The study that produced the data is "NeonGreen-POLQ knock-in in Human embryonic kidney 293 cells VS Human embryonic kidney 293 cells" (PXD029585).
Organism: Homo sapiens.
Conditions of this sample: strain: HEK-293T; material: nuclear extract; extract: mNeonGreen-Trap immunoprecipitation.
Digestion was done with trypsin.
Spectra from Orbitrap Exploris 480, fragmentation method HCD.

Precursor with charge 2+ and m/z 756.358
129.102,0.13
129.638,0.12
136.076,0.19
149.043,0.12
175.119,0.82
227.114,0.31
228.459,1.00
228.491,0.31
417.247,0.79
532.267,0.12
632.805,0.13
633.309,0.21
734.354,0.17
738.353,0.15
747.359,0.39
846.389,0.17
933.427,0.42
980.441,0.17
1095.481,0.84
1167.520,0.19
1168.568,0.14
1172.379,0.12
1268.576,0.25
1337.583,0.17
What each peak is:
* 175.119 = y1
* 417.247 = y3
* 532.267 = y4
* 846.389 = y8
* 933.427 = y9
* 1167.520 = y11
* 1268.576 = y12
* 980.441 = b10
* 1095.481 = b11
* 1337.583 = b13
* 227.114 = b2-NH3
* 747.359 = prec-H2O++
* 136.076 = Imm-Y
Top hit: SRTAYSGGAEDLER
How sure: high
Alternative assignments: none
Mods: none; Elemental formula: C61H98N20O25; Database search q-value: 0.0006; Species: Homo sapiens; Precursor neutral mass: 1510.701 Da